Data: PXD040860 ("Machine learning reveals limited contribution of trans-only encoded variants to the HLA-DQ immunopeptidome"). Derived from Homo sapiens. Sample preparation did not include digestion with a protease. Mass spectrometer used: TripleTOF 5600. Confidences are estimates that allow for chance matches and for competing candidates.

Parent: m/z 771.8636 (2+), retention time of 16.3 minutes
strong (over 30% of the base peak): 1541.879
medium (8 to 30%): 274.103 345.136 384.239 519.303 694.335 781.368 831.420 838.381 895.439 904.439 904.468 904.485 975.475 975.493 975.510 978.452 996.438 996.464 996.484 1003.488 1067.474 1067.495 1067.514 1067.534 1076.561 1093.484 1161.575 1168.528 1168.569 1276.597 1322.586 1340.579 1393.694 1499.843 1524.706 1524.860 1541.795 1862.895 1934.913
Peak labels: 1067.495: b10, 274.103: internal-TGD, 1322.586: b13-H2O, 384.239: b3, 1340.579: b13, 996.464: b9, 1276.597: b13-CH4SO, 978.452: b9-H2O, 694.335: b5, 996.438: y11, 838.381: b7, 781.368: b6, 1168.528: b11
Best hit: NIRYM(ox)SGGTATGDAI
Assignment confidence: firm, 99%
Elemental formula: C63H103N19O24S
Calculated mass: 1541.7144 Da
Mass error: -1.1 ppm
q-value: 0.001
Stretches of unproven order: N1-R3, G8-T9, G12-D13, A14-I15